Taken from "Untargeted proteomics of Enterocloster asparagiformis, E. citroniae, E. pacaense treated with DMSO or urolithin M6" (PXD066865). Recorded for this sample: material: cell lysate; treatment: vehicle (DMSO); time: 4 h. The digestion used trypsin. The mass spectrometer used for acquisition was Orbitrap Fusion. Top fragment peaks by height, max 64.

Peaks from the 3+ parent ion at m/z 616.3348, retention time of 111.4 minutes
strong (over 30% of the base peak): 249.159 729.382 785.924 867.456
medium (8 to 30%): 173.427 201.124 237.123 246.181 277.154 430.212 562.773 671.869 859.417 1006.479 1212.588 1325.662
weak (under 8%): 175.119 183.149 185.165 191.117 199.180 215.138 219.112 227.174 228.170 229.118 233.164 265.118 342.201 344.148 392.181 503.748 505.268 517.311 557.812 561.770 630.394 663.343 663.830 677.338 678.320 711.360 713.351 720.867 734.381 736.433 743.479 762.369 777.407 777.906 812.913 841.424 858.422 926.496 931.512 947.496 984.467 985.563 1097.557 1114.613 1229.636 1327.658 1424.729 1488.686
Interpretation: IYLDIDENQIIRDVK, 99%
Explained intensity: 63%
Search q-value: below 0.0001
Observed mass: 1845.983 Da
Order not fixed by the main ion series: N8-Q9, R12-D13, V14-K15
Labelled peaks:
199.180  internal II-CO
201.124  internal LD-CO
227.174  internal II
228.170  y2-H2O
229.118  internal LD
246.181  y2
249.159  a2
277.154  b2
342.201  internal LDI
392.181  internal YLD
505.268  b4
517.311  y4
557.812  y9++
630.394  y5
671.869  y11++
720.867  y12-NH3++
729.382  y12++
743.479  y6
777.407  y13-NH3++
777.906  y13-NH3++ isotope
785.924  y13++
867.456  y14++
985.563  y8
1114.613  y9
1229.636  y10